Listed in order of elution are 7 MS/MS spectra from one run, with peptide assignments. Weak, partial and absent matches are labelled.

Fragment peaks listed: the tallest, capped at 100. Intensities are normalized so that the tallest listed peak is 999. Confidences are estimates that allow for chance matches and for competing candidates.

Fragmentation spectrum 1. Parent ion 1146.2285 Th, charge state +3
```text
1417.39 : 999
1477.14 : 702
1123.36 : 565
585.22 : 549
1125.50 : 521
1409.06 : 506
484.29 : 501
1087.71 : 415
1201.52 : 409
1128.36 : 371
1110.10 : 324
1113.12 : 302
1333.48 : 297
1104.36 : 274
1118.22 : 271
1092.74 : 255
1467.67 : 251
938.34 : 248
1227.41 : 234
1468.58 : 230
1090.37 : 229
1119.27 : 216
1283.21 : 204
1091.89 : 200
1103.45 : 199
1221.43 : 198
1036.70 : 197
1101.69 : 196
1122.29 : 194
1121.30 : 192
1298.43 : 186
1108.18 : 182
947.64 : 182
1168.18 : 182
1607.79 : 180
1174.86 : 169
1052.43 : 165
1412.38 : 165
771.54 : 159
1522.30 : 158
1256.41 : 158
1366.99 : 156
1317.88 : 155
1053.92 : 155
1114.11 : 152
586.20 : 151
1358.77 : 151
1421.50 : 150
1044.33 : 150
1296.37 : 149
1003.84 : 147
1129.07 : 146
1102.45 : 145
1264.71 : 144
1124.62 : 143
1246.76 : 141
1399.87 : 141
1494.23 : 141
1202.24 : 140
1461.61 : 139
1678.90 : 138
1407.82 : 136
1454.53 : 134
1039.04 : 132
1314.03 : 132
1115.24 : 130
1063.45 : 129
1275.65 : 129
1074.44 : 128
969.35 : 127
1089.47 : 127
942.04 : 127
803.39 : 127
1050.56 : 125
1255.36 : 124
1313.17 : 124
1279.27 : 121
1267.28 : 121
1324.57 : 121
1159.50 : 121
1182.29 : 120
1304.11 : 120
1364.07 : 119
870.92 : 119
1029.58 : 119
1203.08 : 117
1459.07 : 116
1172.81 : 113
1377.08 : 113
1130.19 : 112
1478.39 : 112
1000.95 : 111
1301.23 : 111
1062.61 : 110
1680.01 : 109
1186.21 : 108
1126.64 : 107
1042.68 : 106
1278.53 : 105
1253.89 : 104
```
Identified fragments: 484.29: y4; 585.22: y5; 771.54: y7; 1317.88: y23^2; 803.39: b5; 1063.45: b7; 1278.53: b9; 1407.82: b10; 1607.79: b12; 1678.90: b13; 947.64: b15^2; 1062.61: b17^2; 1201.52: b19^2; 1283.21: b20^2; 1377.08: b22^2; 1477.14: b24^2; 1159.50: b8-18; 586.20: y5+i; 1680.01: b13+i
Leading candidate: (+229.16)-NQAFIEMNTEEAANTMVN(+0.98)YYTSVTPVLR, probability 60% or (+229.16)-NQAFIEMNTEEAAN(+0.98)TMVNYYTSVTPVLR, probability 5% or other, probability 35%

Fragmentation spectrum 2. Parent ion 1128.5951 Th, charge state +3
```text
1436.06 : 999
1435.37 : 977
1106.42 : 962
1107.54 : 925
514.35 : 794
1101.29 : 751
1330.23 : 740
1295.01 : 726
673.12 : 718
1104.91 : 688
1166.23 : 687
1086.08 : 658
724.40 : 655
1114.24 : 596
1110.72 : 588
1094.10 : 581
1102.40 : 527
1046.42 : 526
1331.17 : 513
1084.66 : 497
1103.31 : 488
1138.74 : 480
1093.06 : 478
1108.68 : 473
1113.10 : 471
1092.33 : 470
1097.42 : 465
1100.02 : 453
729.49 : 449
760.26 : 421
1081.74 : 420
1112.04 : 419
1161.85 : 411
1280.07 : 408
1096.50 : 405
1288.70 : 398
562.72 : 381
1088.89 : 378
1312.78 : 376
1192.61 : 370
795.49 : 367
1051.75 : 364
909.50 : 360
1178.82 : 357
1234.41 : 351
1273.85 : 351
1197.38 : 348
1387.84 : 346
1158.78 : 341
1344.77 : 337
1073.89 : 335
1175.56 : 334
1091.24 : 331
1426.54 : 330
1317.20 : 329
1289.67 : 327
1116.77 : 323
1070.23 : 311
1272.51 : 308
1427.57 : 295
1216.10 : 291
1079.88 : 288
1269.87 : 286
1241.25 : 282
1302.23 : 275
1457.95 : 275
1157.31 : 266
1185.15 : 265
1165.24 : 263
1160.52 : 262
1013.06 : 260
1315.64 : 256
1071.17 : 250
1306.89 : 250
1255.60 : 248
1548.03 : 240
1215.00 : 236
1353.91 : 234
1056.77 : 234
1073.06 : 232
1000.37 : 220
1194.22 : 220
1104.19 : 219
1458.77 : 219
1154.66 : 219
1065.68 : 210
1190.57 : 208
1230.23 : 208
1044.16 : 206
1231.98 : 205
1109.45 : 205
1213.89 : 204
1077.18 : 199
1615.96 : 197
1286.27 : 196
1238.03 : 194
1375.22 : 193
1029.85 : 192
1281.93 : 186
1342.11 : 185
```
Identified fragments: 514.35: y5; 724.40: y7; 795.49: y8; 909.50: y9; 1046.42: y10; 1288.70: y12; 1387.84: y13; 1615.96: y15; 1112.04: y20^2; 760.26: b5; 1160.52: b9; 1344.77: b11; 1457.95: b12; 1104.91: b18^2; 1238.03: b20^2; 1295.01: b21^2; 1330.23: b22^2; 1435.37: b24^2; 1548.03: b26^2; 1255.60: b10-18; 1289.67: y12+i; 1458.77: b12+i
Leading candidate: (+229.16)-IC(+57.02)GLSPTTTLAIYFEVVNQHNAPIPQGGR as its M+1 isotope, probability 45% or (+229.16)-IC(+57.02)GLSPTTTLAIYFEVVNQ(+0.98)HNAPIPQGGR, probability 40% or other, probability 15%

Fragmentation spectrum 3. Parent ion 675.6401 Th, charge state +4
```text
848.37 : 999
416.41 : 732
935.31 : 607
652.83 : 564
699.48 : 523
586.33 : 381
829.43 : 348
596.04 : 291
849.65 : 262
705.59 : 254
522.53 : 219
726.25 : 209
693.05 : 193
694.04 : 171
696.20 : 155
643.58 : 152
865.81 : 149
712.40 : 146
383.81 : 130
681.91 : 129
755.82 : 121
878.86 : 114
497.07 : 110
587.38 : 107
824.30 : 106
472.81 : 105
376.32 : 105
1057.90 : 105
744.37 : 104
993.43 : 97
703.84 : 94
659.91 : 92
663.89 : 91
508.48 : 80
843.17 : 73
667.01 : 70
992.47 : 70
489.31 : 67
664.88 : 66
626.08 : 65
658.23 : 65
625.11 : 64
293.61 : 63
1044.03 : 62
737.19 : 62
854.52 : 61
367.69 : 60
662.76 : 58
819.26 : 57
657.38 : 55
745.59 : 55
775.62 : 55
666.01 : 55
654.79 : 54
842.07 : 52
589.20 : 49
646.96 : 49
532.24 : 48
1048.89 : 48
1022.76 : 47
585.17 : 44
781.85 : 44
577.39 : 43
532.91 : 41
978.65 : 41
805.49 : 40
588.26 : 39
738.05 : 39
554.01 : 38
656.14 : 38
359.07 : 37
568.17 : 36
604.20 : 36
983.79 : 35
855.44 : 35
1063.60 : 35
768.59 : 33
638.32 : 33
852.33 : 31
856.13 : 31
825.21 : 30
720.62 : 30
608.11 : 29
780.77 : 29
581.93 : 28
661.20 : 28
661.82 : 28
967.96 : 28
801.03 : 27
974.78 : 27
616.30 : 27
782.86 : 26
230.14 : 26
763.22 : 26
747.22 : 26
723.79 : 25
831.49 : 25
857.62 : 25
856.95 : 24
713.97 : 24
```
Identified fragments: 376.32: y1; 489.31: y2; 586.33: y3; 657.38: y4; 744.37: y5; 497.07: y7^2; 1063.60: y8; 755.82: y11^2; 829.43: y12^2; 878.86: y13^2; 935.31: y14^2; 831.49: b3; 416.41: b3^2; 472.81: b4^2; 522.53: b5^2; 596.04: b6^2; 652.83: b7^2; 726.25: b8^2; 1057.90: b14^2
Leading candidate: (+229.16)-K(+229.16)EDLVFIFWAPESAPLK(+229.16) with a sodium ion in place of a proton (+21.982 Da); the site is not settled, probability 90%

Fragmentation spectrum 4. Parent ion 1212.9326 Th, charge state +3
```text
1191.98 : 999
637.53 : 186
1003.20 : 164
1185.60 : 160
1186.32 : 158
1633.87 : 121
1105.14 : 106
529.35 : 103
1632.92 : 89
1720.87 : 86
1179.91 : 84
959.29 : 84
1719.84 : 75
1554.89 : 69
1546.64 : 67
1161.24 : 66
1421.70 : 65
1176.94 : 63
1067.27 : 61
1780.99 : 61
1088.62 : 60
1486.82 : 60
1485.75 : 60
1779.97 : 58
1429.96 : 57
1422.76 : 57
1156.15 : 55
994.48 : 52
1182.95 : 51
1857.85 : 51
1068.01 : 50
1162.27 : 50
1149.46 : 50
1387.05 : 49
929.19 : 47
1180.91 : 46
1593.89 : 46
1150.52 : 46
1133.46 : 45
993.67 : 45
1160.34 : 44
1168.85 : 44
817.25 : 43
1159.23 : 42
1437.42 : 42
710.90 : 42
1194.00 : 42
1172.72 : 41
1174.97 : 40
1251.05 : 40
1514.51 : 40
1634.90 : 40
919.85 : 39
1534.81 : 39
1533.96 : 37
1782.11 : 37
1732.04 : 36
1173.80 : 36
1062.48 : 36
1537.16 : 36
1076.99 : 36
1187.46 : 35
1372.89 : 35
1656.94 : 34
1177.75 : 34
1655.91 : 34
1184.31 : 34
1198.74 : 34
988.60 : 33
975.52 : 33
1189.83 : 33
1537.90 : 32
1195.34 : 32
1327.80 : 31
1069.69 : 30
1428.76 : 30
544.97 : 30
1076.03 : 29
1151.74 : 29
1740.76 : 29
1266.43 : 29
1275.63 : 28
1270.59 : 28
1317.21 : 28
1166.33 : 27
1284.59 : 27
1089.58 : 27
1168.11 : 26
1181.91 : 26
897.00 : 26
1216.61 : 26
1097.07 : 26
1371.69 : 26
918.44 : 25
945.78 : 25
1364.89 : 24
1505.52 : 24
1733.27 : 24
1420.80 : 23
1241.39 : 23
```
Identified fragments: 1371.69: y13; 1428.76: y14; 1485.75: y15; 1632.92: y16; 1719.84: y17; 1554.89: y29^2; 529.35: b3; 918.44: b6; 975.52: b7; 1088.62: b8; 1421.70: b11; 1534.81: b12; 1633.87: b13; 959.29: b15^2; 1003.20: b16^2; 1105.14: b18^2; 1593.89: b29^2; 1089.58: b8+i; 1422.76: b11+i; 1486.82: y15+i; 1634.90: b13+i; 1720.87: y17+i
Leading candidate: (+229.16)-LADQC(+57.02)TGLQ(+0.98)GFLVFHSFGGGTGSGFTSLLM(+15.99)ER, probability 45% or (+229.16)-LADQC(+57.02)TGLQGFLVFHSFGGGTGSGFTSLLM(+15.99)ER as its M+1 isotope, probability 5% or other, probability 50%

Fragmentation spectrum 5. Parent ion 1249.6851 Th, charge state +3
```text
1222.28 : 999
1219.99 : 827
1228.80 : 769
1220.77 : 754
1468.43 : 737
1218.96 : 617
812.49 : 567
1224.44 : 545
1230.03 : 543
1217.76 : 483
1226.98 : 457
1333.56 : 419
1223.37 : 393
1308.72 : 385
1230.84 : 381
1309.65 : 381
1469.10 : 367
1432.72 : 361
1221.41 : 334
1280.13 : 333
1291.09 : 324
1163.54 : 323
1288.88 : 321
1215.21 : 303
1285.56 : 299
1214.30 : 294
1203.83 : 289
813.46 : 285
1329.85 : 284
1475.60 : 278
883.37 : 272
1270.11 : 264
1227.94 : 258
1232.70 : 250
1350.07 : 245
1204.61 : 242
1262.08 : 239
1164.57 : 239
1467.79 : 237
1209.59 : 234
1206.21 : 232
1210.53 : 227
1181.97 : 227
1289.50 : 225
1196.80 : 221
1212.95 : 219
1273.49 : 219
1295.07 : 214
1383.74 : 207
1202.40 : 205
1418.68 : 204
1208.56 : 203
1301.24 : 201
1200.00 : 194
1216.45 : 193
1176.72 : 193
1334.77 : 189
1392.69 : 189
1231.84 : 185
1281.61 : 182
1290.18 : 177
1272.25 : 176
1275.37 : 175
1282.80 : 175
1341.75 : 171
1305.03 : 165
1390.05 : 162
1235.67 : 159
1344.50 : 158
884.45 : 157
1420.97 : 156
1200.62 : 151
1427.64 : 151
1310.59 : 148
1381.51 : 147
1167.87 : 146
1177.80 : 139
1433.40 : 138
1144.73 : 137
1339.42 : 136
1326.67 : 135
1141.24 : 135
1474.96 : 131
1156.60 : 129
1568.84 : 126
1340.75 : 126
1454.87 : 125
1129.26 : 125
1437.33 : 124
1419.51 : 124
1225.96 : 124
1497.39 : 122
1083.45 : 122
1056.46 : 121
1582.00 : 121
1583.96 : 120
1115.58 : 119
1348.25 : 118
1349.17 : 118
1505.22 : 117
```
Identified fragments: 812.49: y8; 883.37: y9; 1308.72: y14; 1176.72: b9; 1582.00: b12; 1163.54: b19^2; 1219.99: b20^2; 1432.72: b25^2; 1467.79: b26^2; 813.46: y8+i; 884.45: y9+i; 1177.80: b9+i; 1309.65: y14+i
Leading candidate: (+229.16)-LLHINATALLEYPEYSGPLLPASAVAPGPSALDR as its M+1 isotope, probability 50% or other, probability 50%

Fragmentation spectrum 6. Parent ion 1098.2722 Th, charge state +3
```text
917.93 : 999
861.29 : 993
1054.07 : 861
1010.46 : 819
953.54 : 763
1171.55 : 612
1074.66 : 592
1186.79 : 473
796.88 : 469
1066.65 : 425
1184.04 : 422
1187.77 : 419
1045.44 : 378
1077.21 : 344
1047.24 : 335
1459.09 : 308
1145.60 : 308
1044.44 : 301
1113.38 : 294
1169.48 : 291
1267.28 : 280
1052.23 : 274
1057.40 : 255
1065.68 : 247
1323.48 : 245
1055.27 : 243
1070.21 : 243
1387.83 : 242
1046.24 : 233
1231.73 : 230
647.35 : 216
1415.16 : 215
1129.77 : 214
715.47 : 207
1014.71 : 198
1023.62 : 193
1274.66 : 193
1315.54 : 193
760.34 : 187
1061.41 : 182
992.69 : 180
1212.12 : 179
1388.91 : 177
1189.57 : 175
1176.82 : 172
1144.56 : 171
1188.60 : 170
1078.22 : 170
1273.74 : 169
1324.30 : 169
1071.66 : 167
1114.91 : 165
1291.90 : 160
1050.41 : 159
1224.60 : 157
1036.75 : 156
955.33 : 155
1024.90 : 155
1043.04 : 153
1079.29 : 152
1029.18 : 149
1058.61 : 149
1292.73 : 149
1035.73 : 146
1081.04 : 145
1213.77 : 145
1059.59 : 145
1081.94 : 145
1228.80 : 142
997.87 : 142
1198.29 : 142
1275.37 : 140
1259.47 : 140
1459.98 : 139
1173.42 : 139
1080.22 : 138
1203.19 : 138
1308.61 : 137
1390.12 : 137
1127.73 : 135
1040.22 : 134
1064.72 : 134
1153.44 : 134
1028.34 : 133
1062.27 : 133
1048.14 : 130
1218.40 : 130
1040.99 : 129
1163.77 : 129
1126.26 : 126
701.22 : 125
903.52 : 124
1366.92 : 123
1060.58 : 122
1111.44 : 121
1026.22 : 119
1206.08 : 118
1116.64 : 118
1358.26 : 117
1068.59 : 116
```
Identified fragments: 1186.79: y9; 1273.74: y10; 1387.83: y11; 1074.66: y17^2; 1145.60: b9; 796.88: b12^2; 861.29: b13^2; 917.93: b14^2; 953.54: b15^2; 1010.46: b16^2; 1054.07: b17^2; 1231.73: b20^2; 1267.28: b21^2; 1127.73: b9-18; 1459.09: y12 or b25^2; 1187.77: y9+i; 1388.91: y11+i
Leading candidate: (+229.16)-LGLALN(+0.98)FSVFHYEIANSPEEAISLAK(+229.16), probability 80% or other, probability 20%

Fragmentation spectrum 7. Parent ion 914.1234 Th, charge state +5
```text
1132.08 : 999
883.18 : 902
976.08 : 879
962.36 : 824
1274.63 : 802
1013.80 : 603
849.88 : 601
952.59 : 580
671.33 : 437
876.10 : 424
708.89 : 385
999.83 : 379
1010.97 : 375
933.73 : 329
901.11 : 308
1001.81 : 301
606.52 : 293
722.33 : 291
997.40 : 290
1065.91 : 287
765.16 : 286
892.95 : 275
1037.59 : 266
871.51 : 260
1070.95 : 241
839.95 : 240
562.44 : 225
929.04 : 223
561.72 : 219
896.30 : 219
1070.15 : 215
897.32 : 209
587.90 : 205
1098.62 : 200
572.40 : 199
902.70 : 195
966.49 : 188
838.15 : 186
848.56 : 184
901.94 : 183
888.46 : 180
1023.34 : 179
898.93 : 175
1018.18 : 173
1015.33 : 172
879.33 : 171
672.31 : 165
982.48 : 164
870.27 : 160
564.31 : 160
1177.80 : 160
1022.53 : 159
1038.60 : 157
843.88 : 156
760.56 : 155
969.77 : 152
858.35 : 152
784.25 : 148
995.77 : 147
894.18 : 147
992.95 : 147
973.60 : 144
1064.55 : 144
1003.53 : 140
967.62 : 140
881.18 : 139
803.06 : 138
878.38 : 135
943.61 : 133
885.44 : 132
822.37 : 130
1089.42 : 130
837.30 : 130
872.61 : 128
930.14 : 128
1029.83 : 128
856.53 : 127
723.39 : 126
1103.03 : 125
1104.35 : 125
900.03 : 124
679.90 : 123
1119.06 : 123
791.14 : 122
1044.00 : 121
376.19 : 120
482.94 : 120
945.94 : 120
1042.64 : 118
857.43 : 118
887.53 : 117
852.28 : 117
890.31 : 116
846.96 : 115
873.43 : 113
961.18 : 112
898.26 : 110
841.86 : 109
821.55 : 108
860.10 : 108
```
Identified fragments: 376.19: y1; 564.31: y3; 722.33: y5; 837.30: y6; 966.49: y7; 1037.59: y8; 849.88: y22^3; 572.40: b3; 671.33: b4; 982.48: b7; 961.18: b17^2; 1010.97: b18^2; 672.31: b4+i; 723.39: y5+i; 967.62: y7+i; 1038.60: y8+i
Leading candidate: (+229.16)-QVDVPTLTGAFGILAAHVPTLQVLRPGLVVVHAEDGTTSK(+229.16) as its M+1 isotope, probability 85% or other, probability 15%

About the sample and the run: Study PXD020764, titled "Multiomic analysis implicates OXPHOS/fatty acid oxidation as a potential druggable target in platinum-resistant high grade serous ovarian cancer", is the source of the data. The sample originates from Homo sapiens. Conditions of this sample: material: cells; health: high grade serous ovarian cancer; extract: acetyl-lysine peptide enrichment (acetylome); multiplexed conditions: cell line pairs (platinum-sensitive and resistant), carboplatin 8 h, 24 h or vehicle, plus bridge channel. Proteins were digested with trypsin. Spectra from Orbitrap Fusion, fragmentation method CID. Low-resolution MS/MS; allow 0.5 m/z on fragment masses.